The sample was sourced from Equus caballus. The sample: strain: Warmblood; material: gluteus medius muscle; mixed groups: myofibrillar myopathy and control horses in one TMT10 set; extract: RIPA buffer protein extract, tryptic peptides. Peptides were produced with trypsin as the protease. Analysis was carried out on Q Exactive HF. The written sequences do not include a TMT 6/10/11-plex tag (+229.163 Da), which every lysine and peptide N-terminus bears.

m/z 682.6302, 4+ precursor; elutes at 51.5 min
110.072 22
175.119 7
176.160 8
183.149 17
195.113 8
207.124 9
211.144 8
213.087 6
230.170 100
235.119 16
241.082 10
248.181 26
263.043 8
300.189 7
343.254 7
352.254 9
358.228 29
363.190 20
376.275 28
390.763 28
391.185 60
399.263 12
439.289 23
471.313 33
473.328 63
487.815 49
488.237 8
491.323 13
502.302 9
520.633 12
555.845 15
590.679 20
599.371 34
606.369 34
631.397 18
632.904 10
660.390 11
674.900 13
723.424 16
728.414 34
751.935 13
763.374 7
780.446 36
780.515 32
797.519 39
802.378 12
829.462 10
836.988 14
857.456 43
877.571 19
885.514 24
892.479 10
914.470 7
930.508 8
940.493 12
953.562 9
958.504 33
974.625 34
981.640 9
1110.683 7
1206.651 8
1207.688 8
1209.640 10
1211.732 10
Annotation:
376.28,y1
797.52,y5
399.26,y5++
981.64,y7
491.32,y7++
1110.68,y8
555.85,y8++
1211.73,y9
606.37,y9++
674.90,y10++
723.42,y11++
751.94,y12++
780.45,y13++
520.63,y13+++
836.99,y14++
885.51,y15++
590.68,y15+++
358.23,b1
471.31,b2
599.37,b3
728.41,b4
857.46,b5
958.50,b6
940.49,b6-H2O
829.46,a5
930.51,a6
183.15,int(PL-CO)
195.11,int(PP)
207.12,int(PH-CO)
211.14,int(PL)
235.12,int(PH)
110.07,H immonium
230.17,whole tag
Possible sequences:
#1 QLQEETPLGGPHTEALPPARK (0.99)
Mods: only the fixed ones; Share of listed intensity explained: 57%; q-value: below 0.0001; Protein match: NADH dehydrogenase [ubiquinone] 1 beta subcomplex subunit 9 (NDUFB9, F7CIH7); Order not fixed by the main ion series: A15-L16, P17-R20